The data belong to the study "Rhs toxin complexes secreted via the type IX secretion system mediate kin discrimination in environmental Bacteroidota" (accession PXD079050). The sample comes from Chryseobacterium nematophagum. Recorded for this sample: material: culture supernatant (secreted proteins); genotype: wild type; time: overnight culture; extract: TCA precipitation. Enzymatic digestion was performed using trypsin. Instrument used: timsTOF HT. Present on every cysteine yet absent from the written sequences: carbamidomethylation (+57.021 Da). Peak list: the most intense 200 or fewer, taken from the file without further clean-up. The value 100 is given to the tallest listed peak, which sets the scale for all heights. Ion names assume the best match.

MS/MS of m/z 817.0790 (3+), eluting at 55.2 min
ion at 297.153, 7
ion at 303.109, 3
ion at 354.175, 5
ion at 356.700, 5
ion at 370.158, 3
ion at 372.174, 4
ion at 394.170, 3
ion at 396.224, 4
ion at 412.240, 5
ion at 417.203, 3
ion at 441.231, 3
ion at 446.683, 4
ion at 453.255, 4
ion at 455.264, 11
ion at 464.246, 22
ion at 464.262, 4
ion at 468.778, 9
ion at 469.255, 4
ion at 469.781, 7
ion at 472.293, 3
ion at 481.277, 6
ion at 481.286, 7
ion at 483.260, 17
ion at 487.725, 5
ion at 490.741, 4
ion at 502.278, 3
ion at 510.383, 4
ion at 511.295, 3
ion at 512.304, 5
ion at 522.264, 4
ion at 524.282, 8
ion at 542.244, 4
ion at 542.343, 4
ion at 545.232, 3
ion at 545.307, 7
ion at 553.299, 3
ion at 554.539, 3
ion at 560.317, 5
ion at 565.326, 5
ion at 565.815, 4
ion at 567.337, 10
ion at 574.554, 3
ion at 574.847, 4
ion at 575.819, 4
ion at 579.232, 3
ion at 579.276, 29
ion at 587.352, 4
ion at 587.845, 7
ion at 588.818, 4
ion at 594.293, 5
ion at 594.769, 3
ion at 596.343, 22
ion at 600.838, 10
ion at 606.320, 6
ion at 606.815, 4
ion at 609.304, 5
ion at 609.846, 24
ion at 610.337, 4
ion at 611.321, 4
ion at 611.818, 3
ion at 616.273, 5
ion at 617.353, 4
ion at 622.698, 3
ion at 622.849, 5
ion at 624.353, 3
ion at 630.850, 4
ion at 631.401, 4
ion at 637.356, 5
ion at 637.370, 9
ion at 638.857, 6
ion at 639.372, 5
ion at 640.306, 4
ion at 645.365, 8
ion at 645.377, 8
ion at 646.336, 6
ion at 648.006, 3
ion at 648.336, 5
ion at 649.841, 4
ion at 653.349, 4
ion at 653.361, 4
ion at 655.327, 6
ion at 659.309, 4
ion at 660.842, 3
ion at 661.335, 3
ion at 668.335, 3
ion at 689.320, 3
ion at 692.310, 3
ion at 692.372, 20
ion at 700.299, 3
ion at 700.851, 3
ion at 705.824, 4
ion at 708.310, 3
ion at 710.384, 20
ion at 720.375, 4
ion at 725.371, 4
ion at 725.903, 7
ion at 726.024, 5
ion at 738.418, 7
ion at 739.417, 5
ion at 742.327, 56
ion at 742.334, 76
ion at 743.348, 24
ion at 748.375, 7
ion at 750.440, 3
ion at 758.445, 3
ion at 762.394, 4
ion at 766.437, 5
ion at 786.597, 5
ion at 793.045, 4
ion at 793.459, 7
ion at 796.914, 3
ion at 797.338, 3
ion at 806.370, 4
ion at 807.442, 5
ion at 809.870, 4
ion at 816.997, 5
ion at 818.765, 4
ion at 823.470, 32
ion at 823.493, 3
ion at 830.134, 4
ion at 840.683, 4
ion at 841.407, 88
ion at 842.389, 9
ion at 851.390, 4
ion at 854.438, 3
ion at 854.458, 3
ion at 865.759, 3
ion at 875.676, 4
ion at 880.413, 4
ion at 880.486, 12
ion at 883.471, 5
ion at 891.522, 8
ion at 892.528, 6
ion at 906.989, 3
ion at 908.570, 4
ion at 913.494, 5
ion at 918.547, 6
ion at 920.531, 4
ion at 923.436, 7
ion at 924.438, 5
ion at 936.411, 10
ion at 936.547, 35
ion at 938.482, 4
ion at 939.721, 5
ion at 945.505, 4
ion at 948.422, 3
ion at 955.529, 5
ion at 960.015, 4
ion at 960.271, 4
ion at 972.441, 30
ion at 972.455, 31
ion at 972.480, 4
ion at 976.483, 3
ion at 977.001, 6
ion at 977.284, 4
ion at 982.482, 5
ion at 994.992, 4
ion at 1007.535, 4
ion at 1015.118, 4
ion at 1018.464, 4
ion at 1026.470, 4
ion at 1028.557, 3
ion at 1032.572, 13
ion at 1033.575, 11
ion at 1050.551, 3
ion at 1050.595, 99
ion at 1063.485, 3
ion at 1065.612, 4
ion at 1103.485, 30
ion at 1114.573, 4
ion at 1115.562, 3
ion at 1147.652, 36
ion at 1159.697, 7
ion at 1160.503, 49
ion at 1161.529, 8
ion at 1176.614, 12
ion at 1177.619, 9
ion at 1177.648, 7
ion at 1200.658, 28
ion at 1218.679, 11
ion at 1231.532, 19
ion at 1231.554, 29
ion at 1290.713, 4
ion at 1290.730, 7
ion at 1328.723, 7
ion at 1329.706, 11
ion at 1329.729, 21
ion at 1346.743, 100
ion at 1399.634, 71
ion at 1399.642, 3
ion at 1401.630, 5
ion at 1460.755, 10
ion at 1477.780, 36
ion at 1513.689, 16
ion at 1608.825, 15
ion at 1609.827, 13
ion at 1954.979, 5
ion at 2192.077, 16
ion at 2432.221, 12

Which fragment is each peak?
354.175 (internal NPAA), 396.224 (internal INPA), 455.264 (a5), 464.246 (y4), 483.260 (b5), 579.276 (y5), 596.343 (b6), 616.273 (y11^2), 692.372 (b7-18), 710.384 (b7), 742.334 (y6), 823.470 (b8), 841.407 (y7), 918.547 (b9-18), 936.547 (b9), 972.441 (y8), 1032.572 (b10-18), 1033.575 (b10-18 M+1), 1050.595 (b10), 1103.485 (y9), 1147.652 (b11), 1160.503 (y10), 1200.658 (b12-18), 1218.679 (b12), 1231.554 (y11), 1328.723 (b14-18), 1329.706 (b14-17), 1346.743 (b14), 1399.634 (y13), 1460.755 (b15-17), 1477.780 (b15), 1513.689 (y14), 1608.825 (b16), 1609.827 (b16 M+1), 2192.077 (y20)

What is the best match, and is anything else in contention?
VASPQLNIINPAAGMMVYDTTSR (high, 99%)

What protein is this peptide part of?
Uncharacterized protein (D1631_15780, A0A3M7TLZ4), residues 136 to 158 (not unique: other genes encoding it, 1).

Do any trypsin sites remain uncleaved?
Missed sites: 0.

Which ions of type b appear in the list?
b5, b6, b7, b8, b9, b10, b11, b12, b14, b15 and b16.